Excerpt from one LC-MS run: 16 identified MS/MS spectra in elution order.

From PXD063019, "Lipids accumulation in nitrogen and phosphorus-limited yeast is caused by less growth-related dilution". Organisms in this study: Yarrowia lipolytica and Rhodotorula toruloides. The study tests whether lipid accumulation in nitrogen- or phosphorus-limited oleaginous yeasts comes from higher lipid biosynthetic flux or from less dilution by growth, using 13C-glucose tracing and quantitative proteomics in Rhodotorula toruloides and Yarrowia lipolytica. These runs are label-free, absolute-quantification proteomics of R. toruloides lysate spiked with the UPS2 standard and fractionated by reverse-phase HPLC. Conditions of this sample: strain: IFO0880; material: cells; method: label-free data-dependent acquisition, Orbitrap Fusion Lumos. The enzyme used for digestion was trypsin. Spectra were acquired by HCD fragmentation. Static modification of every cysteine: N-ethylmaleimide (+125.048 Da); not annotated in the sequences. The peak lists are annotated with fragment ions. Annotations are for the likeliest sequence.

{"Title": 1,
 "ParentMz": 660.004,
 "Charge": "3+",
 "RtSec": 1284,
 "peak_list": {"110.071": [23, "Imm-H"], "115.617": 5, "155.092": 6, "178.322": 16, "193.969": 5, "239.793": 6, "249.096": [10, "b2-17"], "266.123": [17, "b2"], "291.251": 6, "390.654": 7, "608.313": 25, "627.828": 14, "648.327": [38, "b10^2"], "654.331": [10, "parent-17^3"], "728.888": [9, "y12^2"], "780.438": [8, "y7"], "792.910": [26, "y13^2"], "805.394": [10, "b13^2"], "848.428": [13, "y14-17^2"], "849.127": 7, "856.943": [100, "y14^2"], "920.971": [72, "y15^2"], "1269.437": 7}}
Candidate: HQQQQQYTRPINSPPR
Confidence: highly likely
Not ruled out: nothing close

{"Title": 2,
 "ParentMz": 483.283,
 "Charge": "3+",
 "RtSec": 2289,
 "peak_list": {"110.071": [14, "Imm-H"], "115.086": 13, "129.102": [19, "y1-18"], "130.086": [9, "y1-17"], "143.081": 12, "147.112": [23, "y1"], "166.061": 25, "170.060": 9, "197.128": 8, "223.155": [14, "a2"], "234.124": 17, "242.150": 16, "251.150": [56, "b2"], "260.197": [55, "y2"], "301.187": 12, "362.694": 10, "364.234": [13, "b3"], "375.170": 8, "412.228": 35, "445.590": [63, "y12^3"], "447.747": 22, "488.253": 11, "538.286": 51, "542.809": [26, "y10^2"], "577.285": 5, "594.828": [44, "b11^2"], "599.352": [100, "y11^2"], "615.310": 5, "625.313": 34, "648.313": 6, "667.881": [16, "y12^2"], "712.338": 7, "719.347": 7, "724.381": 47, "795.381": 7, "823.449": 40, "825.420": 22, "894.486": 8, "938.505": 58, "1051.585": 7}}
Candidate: IHLLNRPATGDLK
Confidence: highly likely
Not ruled out: nothing close
Probable second peptide in the scan: AAVVHLCK [z=2] - b2 143.081, b3 242.150, y2 375.170, y3 488.253, y4 625.313, y5 724.381, y6 823.449, y7 894.486

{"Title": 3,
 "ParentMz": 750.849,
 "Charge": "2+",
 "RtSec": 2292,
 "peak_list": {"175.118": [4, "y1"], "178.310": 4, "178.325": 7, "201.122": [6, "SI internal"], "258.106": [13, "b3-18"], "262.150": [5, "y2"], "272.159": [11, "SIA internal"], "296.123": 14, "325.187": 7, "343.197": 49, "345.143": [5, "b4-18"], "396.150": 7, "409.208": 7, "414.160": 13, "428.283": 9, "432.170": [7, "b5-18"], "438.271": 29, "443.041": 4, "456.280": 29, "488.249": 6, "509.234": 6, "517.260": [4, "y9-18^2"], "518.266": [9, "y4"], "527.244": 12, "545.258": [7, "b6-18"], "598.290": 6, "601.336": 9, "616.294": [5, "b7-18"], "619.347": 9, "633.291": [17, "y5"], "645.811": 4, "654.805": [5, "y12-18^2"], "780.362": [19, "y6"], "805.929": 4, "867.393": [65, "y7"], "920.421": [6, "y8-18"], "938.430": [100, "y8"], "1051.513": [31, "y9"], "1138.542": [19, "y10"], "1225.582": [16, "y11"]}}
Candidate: SSTSSIASFDQQSR
Confidence: almost certain
Not ruled out: nothing close

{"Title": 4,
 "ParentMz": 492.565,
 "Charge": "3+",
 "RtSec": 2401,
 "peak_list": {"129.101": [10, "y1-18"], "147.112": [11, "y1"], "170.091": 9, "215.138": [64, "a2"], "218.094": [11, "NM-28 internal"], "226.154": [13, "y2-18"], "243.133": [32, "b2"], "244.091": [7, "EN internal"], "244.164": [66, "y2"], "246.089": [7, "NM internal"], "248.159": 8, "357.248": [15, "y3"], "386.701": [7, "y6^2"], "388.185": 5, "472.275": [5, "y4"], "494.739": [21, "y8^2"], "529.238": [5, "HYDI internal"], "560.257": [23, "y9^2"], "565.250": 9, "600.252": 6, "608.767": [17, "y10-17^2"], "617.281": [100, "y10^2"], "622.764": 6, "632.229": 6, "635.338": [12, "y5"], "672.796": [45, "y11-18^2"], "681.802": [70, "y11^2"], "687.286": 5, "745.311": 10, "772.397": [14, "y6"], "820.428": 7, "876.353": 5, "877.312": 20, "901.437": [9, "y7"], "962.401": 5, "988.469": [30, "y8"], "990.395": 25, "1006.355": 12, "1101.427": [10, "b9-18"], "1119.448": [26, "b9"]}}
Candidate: LENMSEHYDIPK
Confidence: almost certain
Not ruled out: nothing close

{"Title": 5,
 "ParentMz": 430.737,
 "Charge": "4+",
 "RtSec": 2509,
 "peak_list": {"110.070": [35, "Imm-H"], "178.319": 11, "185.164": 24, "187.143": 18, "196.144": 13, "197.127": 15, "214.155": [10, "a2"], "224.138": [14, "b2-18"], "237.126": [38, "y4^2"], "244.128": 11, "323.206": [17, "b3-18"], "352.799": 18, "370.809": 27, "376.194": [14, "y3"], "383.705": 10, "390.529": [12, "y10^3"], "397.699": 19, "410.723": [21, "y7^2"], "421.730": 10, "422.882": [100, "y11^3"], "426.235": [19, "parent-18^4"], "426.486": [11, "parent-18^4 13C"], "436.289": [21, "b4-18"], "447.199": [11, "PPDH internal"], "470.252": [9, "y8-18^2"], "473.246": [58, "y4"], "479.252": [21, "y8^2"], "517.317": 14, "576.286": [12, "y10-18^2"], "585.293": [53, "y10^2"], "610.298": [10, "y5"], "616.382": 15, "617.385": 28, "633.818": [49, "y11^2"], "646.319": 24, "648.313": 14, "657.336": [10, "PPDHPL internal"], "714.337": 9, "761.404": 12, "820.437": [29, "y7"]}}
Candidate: QLVIPPDHPLHPSNR
Confidence: almost certain
Not ruled out: nothing close

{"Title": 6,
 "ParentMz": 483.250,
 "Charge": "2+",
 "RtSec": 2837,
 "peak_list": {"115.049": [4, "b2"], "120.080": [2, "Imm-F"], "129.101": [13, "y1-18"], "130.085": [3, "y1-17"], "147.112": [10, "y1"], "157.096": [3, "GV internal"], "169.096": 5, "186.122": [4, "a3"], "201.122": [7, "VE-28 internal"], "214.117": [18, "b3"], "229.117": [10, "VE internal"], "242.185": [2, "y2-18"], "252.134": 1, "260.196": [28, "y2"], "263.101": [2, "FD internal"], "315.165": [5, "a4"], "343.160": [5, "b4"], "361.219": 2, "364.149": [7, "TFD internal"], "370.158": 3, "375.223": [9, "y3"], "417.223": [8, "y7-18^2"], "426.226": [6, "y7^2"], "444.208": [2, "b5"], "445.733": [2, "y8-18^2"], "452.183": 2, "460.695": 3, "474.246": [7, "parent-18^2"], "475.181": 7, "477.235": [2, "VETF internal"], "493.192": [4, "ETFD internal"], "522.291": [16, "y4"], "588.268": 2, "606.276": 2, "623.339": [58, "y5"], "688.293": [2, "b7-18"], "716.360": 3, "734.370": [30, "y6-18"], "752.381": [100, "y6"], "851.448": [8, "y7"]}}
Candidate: GGVETFDLK
Confidence: almost certain
Not ruled out: nothing close

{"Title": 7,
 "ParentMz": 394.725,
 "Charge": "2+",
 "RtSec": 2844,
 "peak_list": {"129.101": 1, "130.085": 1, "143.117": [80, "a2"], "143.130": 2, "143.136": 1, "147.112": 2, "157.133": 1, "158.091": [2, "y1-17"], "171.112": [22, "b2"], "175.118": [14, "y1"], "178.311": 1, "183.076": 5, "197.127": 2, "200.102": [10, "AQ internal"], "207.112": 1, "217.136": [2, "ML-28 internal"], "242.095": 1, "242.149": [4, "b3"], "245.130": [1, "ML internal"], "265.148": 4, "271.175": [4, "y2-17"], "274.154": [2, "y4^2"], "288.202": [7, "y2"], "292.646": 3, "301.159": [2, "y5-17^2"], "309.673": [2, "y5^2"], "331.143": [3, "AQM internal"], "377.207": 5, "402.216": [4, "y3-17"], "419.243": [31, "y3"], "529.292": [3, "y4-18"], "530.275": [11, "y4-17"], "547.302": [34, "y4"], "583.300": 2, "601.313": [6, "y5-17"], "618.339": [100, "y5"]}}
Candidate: GLAQMLR
Confidence: almost certain
Not ruled out: nothing close

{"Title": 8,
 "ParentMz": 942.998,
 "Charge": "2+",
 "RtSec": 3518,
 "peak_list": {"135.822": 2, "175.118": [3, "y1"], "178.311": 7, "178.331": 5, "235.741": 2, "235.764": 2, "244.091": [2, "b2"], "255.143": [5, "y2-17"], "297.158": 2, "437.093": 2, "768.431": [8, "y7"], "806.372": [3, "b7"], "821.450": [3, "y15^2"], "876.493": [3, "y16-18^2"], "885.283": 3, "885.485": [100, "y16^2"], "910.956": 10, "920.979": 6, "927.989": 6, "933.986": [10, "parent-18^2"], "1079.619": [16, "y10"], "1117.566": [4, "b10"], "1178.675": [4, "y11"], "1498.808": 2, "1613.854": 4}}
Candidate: DQSYGRVPTIPAQLSPR
Confidence: highly likely
Not ruled out: nothing close

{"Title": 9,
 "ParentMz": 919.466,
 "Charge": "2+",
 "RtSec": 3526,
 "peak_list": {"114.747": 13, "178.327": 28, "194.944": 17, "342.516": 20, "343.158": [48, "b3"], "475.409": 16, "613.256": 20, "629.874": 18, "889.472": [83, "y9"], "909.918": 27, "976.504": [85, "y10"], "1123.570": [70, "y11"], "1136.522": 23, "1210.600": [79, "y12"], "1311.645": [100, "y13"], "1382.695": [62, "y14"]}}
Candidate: VDQLATSFSPSSATAISR
Confidence: highly likely
Not ruled out: nothing close

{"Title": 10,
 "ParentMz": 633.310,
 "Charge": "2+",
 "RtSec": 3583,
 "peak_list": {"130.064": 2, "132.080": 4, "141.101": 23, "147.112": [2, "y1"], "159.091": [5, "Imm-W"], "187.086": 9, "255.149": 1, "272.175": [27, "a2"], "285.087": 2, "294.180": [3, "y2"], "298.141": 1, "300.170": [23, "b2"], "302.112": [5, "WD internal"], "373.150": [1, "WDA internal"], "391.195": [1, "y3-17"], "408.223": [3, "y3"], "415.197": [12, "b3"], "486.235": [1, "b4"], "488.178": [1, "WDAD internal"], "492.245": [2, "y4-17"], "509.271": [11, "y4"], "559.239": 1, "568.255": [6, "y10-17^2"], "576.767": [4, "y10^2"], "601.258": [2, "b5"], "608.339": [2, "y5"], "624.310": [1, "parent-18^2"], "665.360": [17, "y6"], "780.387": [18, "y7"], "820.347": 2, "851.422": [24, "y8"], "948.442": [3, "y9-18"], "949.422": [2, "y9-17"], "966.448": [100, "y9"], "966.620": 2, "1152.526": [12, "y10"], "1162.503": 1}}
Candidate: LWDADGVTNFK
Confidence: almost certain
Not ruled out: nothing close

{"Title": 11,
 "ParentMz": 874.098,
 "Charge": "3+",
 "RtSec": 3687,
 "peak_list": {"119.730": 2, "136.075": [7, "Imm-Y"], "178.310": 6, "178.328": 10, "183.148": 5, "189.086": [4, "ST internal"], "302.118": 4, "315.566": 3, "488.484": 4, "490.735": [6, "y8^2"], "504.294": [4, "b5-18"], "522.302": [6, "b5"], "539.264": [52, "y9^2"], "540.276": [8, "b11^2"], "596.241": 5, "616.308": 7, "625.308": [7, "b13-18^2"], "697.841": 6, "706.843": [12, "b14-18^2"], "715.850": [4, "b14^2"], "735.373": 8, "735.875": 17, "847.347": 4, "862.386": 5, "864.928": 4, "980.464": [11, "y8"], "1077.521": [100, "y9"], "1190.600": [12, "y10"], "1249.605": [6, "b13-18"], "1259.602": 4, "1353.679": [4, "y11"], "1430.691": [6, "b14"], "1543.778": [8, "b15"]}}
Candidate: LHASIPSSAQSSTYIPPLSEESYR
Confidence: highly likely
Not ruled out: nothing close

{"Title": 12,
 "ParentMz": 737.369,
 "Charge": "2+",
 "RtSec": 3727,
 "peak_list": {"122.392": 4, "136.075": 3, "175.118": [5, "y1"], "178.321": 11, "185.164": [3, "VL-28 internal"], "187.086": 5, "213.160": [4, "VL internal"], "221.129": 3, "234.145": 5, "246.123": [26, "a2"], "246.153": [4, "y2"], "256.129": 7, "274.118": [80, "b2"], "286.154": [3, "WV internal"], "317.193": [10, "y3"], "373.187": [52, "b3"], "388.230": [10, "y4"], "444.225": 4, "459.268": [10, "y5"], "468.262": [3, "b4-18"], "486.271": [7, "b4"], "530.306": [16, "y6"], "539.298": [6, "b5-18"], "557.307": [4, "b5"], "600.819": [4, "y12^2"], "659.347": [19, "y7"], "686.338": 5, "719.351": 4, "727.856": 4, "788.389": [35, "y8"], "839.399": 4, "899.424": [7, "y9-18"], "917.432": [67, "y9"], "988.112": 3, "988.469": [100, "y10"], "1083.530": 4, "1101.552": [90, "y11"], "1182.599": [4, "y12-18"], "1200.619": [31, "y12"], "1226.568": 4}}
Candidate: SWVLAEEEAAAAAR
Confidence: almost certain
Not ruled out: nothing close

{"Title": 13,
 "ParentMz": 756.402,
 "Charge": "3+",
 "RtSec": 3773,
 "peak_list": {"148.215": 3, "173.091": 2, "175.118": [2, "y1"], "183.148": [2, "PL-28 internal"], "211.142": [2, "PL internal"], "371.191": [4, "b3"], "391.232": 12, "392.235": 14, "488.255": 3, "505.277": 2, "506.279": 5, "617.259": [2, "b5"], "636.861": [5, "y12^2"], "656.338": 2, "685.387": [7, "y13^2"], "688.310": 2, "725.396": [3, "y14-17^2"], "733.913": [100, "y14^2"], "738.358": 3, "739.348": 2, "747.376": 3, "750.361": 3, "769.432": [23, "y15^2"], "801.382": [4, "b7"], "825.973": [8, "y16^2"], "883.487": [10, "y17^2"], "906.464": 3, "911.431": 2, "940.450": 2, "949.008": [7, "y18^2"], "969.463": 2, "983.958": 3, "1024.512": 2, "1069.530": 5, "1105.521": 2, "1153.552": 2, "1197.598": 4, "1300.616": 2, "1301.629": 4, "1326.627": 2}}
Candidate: LEQMDLAPPPPLGAPRPSPQR
Confidence: highly likely
Not ruled out: nothing close

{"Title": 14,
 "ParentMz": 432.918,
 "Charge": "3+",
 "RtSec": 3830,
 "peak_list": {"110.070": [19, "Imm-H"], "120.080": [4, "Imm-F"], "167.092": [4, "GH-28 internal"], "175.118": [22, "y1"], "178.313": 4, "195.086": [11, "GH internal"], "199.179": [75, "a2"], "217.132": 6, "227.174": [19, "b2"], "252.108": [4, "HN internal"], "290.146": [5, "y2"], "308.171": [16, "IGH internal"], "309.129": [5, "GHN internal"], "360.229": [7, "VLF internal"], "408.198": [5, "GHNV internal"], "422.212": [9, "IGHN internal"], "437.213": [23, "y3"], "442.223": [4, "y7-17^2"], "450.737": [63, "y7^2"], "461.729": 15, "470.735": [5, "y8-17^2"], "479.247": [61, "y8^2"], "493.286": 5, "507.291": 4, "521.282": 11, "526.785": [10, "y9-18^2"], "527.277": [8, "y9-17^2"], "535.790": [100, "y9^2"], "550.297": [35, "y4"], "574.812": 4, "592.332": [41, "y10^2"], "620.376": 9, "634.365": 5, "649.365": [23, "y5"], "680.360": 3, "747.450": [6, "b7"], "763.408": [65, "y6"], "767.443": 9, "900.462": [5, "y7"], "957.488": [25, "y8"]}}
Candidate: LLIGHNVLFDR
Confidence: almost certain
Not ruled out: nothing close

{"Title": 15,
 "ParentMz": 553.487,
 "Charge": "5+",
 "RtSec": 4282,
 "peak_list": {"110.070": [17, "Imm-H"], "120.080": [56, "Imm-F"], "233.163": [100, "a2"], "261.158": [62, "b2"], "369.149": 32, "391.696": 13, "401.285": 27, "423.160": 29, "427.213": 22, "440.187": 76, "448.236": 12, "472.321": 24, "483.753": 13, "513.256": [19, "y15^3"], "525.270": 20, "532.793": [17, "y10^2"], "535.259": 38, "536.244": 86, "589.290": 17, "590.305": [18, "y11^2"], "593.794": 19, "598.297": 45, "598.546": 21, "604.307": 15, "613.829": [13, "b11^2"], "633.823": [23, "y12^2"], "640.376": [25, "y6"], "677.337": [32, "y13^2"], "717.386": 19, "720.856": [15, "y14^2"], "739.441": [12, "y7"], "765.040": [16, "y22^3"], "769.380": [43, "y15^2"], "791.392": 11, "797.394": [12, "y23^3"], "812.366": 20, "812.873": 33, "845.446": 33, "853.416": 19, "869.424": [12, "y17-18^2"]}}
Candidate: FILPAELSHFAPSSSDSTHVGSVHLK
Confidence: highly likely
Not ruled out: nothing close

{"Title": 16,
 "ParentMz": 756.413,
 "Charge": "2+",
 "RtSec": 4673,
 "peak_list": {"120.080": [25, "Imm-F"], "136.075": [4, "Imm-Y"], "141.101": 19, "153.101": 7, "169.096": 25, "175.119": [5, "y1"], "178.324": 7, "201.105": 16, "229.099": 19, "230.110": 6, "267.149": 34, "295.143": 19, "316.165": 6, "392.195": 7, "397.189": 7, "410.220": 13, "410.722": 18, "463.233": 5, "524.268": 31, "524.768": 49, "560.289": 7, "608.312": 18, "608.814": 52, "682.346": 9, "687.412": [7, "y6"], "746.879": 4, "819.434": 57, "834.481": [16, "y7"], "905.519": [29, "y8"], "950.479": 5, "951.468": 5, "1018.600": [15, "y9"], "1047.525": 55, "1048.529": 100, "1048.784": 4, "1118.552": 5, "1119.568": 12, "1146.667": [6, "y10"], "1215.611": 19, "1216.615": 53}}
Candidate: YTTQLAFVNSLVR
Confidence: highly likely
Not ruled out: nothing close
Probable second peptide in the scan: FFPAPMPAYEALR [z=2] - b2 295.143, b3 392.195, b4 463.233, b5 560.289, y7 819.434, y8 950.479, y9 1047.525, y11 1215.611